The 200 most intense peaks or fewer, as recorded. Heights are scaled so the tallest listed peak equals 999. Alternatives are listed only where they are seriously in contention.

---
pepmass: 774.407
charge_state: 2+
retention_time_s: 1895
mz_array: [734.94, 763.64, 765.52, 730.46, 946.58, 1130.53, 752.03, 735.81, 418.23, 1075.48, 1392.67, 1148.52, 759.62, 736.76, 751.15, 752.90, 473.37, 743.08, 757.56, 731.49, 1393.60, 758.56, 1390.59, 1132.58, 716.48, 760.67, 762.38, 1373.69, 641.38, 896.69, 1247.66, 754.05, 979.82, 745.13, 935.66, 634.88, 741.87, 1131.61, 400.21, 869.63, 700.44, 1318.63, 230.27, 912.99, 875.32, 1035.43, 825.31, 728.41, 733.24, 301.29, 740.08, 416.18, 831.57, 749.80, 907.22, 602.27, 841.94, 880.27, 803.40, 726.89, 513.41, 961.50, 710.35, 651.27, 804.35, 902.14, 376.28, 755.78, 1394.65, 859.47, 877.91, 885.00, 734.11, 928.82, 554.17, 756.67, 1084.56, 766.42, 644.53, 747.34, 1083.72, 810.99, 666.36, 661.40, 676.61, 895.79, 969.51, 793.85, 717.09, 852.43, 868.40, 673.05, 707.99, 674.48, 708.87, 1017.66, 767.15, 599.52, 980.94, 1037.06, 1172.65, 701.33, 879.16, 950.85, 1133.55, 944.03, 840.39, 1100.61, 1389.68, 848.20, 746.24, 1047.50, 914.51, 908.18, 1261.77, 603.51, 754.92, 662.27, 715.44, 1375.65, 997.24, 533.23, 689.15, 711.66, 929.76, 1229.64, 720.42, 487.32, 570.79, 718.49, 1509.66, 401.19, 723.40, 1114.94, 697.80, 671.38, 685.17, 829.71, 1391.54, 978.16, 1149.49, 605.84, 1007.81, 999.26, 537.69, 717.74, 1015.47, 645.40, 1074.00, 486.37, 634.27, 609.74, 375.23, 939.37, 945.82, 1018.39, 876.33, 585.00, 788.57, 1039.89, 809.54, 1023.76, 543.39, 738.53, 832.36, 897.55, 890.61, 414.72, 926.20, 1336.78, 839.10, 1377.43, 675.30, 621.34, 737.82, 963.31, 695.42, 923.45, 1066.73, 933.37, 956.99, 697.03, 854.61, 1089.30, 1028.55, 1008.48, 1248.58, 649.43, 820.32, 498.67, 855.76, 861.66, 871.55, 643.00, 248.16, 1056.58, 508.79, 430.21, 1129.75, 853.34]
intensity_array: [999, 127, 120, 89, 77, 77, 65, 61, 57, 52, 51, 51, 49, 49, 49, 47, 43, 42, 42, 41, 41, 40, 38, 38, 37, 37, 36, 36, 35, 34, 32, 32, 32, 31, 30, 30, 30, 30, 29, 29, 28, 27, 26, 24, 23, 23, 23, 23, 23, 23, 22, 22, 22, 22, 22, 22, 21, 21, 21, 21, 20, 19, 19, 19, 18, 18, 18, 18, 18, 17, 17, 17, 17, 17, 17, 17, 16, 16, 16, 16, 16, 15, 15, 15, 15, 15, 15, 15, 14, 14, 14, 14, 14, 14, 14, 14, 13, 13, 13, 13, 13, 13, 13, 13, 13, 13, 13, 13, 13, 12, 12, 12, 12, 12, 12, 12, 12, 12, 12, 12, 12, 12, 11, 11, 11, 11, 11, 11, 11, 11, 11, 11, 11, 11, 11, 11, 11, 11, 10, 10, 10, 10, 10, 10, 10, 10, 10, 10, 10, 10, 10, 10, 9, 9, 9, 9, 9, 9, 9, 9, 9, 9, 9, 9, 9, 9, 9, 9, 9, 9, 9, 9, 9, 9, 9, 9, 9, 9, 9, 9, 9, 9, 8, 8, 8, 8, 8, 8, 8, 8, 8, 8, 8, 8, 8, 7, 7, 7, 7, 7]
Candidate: (+229.16)-AVLQSWTDNER (fairly confident, 90%)
Mods: a TMT 6/10/11-plex tag on the N-terminus
Elemental formula: C64[13C]4H107N18[15N]O22
Backbone bonds with an ion: 7 of 10
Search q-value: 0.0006
Protein's organism: Mus musculus
Observed mass: 1546.799 Da
Residues the ladder does not order: W6-D8, N9-E10
Matched peaks: [(765.52, "precursor-H2O²⁺"), (418.23, "y3"), (1148.52, "y9"), (1373.69, "b10"), (641.38, "b4"), (1247.66, "y10"), (700.44, "a5"), (1035.43, "y8"), (728.41, "b5"), (301.29, "b1"), (803.40, "y6-NH3"), (513.41, "b3"), (1149.49, "y9+i"), (1248.58, "y10+i")]

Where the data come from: This sample is of Mus musculus origin. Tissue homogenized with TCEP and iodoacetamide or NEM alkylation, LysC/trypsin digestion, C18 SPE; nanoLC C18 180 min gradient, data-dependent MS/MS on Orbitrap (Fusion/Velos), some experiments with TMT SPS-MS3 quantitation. Peptides were produced with trypsin as the protease. Instrument: LTQ Orbitrap Velos, CID. Fragment m/z values are accurate only to about 0.5.